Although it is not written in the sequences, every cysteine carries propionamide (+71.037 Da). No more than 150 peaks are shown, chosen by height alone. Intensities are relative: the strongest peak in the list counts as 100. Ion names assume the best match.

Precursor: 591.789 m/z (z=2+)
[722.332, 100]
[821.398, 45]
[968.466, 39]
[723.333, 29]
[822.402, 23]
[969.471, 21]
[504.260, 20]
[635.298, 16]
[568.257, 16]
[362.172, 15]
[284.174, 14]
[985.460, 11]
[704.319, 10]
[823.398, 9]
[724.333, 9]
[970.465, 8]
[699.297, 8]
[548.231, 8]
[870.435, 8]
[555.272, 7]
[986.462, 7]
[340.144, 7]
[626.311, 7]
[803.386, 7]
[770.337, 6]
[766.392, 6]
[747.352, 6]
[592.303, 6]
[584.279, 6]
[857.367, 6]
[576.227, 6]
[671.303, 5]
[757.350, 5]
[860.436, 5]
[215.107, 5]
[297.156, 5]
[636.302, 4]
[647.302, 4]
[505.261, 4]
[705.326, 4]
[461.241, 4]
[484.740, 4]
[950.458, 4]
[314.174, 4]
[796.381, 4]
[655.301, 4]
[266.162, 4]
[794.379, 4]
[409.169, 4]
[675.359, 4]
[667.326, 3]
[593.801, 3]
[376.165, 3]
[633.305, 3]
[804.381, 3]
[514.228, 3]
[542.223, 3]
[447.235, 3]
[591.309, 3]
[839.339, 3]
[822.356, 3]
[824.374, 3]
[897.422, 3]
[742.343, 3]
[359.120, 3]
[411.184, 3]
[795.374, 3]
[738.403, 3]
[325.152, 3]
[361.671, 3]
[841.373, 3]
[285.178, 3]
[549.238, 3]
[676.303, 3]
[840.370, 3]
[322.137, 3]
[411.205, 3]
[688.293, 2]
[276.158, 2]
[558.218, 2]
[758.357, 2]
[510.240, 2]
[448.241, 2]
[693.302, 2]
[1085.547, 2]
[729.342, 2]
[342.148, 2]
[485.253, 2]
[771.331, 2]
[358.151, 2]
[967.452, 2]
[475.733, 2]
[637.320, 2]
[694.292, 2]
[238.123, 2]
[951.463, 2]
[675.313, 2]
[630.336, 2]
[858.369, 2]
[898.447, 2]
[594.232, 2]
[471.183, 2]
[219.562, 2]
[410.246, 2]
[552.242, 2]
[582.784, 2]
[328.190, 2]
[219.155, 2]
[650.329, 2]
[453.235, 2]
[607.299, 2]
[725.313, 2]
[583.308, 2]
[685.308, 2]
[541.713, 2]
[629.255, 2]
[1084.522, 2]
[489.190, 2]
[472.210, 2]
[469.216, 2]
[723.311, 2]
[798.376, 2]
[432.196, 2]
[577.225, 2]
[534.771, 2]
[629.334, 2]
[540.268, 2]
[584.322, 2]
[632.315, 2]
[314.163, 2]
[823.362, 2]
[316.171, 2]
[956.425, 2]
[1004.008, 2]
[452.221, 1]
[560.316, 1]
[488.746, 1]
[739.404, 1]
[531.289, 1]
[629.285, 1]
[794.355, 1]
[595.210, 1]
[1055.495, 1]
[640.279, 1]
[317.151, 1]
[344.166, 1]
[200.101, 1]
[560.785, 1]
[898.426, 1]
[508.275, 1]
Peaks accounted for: y2 at 284.174 | y3 at 447.235 | y4 at 504.260 | y5 at 635.298 | y6 at 722.332 | y6++ at 361.671 | y7 at 821.398 | y7++ at 411.205 | y8 at 968.466 | y8++ at 484.740 | b2 at 215.107 | b3 at 362.172 | b4 at 461.241 | y2-H2O at 266.162 | y6-H2O at 704.319 | y7-H2O at 803.386 | y8-H2O at 950.458 | y8-H2O++ at 475.733 | b3-H2O at 344.166 | precursor-H2O++ at 582.784 | int GYH at 358.151 | int MGYH at 489.190 | y2 13C at 285.178 | y4 13C at 505.261 | y5 13C at 636.302 | y6-H2O 13C at 705.326 | y6 13C at 723.333 | y6 13C2 at 724.333 | y7 13C at 822.402 | y7 13C2 at 823.398 | y8-H2O 13C at 951.463 | y8 13C at 969.471
What it could be:
1. DVFVSMGYHK: confident, 99%
Chemical formula: C54H79N13O15S
Calculated monoisotopic mass: 1181.5539 Da
Intensity explained: 53%
Backbone bonds with an ion: 7 of 9
From protein: Hyaluronan and proteoglycan link protein 1 (HAPLN1, P10915)
Position in protein: 93-102
Protein's organism: Homo sapiens
Residues whose order the peaks leave open: D1-V2, H9-K10

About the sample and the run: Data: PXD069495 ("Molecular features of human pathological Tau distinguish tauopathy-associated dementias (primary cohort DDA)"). The sample is from Homo sapiens. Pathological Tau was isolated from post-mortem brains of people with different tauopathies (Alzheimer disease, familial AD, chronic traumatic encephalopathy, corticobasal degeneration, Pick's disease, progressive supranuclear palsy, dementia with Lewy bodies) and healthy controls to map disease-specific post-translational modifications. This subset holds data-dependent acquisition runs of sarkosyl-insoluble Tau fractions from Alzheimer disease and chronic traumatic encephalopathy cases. The proteins were cleaved with trypsin. The peptides were measured on timsTOF Pro.